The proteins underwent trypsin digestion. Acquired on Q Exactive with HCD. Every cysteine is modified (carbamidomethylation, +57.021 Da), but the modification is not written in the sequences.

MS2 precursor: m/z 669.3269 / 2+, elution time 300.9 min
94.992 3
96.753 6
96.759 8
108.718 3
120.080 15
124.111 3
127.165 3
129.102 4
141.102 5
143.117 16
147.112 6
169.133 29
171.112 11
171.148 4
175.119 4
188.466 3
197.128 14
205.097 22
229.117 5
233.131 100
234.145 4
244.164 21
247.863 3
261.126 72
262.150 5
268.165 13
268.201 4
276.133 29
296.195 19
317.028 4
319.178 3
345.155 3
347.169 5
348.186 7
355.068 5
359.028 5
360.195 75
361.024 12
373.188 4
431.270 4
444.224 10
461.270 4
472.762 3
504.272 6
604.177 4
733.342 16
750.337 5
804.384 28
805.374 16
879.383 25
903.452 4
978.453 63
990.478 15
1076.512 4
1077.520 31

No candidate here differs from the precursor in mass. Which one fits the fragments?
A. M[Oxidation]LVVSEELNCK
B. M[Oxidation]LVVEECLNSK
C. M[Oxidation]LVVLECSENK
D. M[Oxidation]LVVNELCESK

Option: B; peptide: M[Oxidation]LVVEECLNSK. Matching the b and y ions to the spectrum gives 7 for A, 10 for B, 6 for C and 7 for D.

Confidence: 0.99
Peak labels: y1-H2O = 129.102 | y1 = 147.112 | b2-CH4SO = 197.128 | int. VE = 229.117 | a2 = 233.131 | y2 = 234.145 | b2 = 261.126 | b3-CH4SO = 296.195 | y3 = 348.186 | b3 = 360.195 | y4 = 461.270 | y6 = 750.337 | y7 = 879.383 | y8 = 978.453 | y9 = 1077.520